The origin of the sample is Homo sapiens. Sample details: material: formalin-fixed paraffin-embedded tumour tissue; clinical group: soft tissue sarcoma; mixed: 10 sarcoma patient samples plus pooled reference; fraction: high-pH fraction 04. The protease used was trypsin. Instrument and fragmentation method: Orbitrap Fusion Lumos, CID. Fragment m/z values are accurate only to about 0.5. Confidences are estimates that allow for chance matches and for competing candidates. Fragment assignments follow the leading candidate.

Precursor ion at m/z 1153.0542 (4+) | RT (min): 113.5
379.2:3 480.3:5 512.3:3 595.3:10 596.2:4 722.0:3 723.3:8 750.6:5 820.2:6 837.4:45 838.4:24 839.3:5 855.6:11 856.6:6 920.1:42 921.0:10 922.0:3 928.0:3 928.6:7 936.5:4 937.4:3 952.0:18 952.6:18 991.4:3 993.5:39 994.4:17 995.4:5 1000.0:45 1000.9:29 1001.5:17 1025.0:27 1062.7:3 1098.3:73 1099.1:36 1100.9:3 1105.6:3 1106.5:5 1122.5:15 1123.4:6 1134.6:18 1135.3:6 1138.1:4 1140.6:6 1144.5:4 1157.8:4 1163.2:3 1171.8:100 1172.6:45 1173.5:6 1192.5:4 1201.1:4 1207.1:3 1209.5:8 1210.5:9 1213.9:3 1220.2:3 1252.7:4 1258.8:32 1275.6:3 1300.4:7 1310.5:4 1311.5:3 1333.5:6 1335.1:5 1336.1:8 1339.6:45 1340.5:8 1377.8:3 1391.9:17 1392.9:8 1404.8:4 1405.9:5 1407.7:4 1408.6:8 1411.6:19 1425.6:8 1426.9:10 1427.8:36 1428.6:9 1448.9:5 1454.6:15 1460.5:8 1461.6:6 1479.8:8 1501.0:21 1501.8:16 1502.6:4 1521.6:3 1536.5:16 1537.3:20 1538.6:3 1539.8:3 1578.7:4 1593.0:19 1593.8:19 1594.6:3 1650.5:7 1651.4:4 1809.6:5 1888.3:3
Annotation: y3 (379.2), y4 (480.3), y5 (595.3), y6 (723.3), y7 (837.4), y8 (936.5), y9 (993.5), y10 (1122.5), y11 (1209.5), y12 (1310.5), y14 (1538.6), y21^2 (1134.6), b7^2 (722.0), b10^2 (855.6), b11^2 (920.1), b12^2 (1000.0), b14^2 (1098.3), b15^2 (1171.8), b16^2 (1220.2), b18^2 (1335.1), b19^2 (1391.9), b20^2 (1426.9), b21^2 (1501.0), b22^2 (1536.5), b23^2 (1593.0), b24^2 (1650.5), y10-17 (1105.6), y13-18 (1407.7), y13-17 (1408.6), b9-18 (1578.7), y5 M+1 (596.2), y7 M+1 (838.4), y8 M+1 (937.4), y9 M+1 (994.4), y10 M+1 (1123.4), y12 M+1 (1311.5), y14 M+1 (1539.8)
Interpretation: [TMT6plex]-DK[TMT6plex]C[Carbamidomethyl]PC[Carbamidomethyl]C[Carbamidomethyl]YGPLEC[Carbamidomethyl]PVFPTELAFALDTSEGVNQDTFGR
P(correct): 99%
Other contenders: -
Molecular formula: C195[13C]8H308N48[15N]2O64S4
Calculated mass: 4608.1475 Da
Share of listed intensity explained: 49%
Protein's organism: Homo sapiens
Order not shown by the fragments: D1-Y7, G8-L10, P13-V14, T17-E18, F34-R36